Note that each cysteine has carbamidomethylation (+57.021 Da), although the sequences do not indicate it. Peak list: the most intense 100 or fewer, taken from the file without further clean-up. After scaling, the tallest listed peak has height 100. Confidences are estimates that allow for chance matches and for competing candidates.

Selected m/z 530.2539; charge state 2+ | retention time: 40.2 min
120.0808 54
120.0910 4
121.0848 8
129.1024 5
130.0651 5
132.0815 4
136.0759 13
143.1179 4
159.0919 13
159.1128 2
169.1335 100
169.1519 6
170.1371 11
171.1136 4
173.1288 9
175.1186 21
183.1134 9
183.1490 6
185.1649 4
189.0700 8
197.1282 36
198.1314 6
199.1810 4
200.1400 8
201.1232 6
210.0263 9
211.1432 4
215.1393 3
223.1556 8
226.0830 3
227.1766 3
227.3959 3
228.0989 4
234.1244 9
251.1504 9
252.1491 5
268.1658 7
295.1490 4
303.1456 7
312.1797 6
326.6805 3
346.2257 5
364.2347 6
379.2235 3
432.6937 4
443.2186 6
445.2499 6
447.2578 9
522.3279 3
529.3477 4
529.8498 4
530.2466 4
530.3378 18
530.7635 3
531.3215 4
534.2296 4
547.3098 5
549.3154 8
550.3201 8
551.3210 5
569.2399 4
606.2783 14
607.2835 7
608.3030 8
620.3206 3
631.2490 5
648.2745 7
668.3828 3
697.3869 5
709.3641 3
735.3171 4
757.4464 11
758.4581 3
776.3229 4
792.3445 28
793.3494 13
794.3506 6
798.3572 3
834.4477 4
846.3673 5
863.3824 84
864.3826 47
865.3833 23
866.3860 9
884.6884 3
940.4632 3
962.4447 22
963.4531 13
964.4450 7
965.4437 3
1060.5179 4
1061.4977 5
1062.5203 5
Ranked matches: {"PVAGEYMHR": "confident, 99%"}
Modifications: none | Calculated monoisotopic mass: 1058.4967 Da | Error: -3.3 ppm | Matched intensity: 54% | Bonds covered: 8 of 8 | Source protein: Quinone-dependent D-lactate dehydrogenase (dld, P06149) | Protein's organism: Escherichia coli | Precursor neutral mass: 1058.493 Da | Order not shown by the fragments: none
Assigned peaks: 169.1335 [a_2] | 863.3824 [y_7] | 864.3826 [y_7 iso1] | 197.1282 [b_2] | 792.3445 [y_6] | 865.3833 [y_7 iso2] | 962.4447 [y_8] | 175.1186 [y_1] | 606.2783 [y_4] | 136.0759 [Y immonium] | 963.4531 [y_8 iso1] | 793.3494 [y_6 iso1] | 170.1371 [a_2 iso1] | 866.3860 [y_7 iso3] | 268.1658 [b_3] | 607.2835 [y_4 iso1] | 198.1314 [b_2 iso1] | 312.1797 [y_2] | 443.2186 [y_3] | 794.3506 [y_6 iso2] | 846.3673 [y_7-NH3] | 295.1490 [y_2-NH3] | 143.1179 [internal VA-CO] | 735.3171 [y_5] | 171.1136 [internal VA]

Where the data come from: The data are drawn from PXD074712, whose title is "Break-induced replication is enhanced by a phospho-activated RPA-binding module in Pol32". The study's record names Escherichia coli and Saccharomyces cerevisiae. Recorded for this sample: material: recombinant Trx-Pol32 RBM (aa 248-264) fusion protein expressed in E. coli; treatment: in vitro kinase reaction with TAP-tagged Cdc5. Proteolysis: trypsin. These are HCD spectra acquired on Orbitrap Exploris 480.